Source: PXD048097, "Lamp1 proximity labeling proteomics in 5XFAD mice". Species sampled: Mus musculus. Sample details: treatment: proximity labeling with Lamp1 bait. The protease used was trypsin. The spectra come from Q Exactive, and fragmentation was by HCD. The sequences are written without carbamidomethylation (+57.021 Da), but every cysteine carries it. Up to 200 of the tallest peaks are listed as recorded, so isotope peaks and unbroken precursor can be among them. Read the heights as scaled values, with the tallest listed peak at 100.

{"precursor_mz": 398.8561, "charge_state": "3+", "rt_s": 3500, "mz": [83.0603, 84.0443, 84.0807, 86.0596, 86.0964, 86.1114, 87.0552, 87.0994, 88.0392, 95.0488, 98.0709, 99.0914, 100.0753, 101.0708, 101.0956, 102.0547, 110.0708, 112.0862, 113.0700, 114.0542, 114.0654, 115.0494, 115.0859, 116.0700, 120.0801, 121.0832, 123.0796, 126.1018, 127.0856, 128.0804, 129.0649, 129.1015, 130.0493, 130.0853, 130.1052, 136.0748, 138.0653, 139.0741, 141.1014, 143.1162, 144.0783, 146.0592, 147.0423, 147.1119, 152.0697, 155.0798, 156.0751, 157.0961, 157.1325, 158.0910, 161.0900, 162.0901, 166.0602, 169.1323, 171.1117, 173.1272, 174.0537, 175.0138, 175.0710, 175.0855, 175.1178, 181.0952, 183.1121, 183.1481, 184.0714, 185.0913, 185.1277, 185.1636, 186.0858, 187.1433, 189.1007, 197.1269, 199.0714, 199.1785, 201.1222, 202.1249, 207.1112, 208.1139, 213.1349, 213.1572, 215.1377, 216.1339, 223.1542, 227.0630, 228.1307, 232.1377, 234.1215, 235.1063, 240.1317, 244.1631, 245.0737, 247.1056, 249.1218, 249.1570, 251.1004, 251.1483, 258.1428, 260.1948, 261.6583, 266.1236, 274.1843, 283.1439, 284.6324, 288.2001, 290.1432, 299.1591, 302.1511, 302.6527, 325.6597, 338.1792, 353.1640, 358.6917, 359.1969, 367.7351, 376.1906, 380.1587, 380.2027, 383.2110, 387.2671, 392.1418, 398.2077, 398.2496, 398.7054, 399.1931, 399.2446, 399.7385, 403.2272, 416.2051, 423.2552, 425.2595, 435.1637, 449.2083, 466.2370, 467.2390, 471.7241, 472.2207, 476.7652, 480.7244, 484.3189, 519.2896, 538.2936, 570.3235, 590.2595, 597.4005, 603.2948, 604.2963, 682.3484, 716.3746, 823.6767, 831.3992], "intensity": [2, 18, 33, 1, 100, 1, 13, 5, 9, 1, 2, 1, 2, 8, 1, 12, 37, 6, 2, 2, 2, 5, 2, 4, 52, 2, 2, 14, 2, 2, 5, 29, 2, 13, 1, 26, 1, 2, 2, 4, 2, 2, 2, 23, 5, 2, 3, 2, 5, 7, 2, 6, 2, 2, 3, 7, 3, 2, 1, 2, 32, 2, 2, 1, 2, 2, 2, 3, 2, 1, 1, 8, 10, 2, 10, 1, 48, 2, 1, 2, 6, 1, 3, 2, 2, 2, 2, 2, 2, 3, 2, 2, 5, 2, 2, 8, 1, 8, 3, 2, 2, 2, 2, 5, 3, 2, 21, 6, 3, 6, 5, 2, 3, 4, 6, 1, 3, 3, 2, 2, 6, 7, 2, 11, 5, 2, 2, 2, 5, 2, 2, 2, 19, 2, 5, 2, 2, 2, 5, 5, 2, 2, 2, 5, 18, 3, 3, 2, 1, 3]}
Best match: SFEDIHQYR (0.99)
Monoisotopic mass: 1193.5465 Da | Precursor mass error: -0.1 ppm | Share of listed intensity explained: 52% | Cleavages seen: 7 of 8 | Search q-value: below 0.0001 | Measured neutral mass: 1193.546 Da | Order taken from the database: S1-F2
Ion assignments:
84.0443 → immonium E-H2O
86.0964 → immonium L/I
87.0994 → immonium L/I isotope
88.0392 → immonium D
101.0708 → immonium Q
102.0547 → immonium E
110.0708 → immonium H
112.0862 → immonium R-NH3
120.0801 → immonium F
121.0832 → immonium F isotope
136.0748 → immonium Y
158.0910 → y1-NH3
175.1178 → y1
207.1112 → a2
208.1139 → a2 isotope
223.1542 → internal-IH-CO
227.0630 → internal-ED-H2O
235.1063 → b2
245.0737 → internal-ED
251.1483 → internal-IH
266.1236 → internal-HQ
302.1511 → y4 2+
302.6527 → y4 2+ isotope
338.1792 → y2
358.6917 → y5 2+
392.1418 → internal-FED
416.2051 → y6 2+
449.2083 → y3-NH3
466.2370 → y3
467.2390 → y3 isotope
471.7241 → y7-H2O 2+
480.7244 → y7 2+
603.2948 → y4
604.2963 → y4 isotope
716.3746 → y5
831.3992 → y6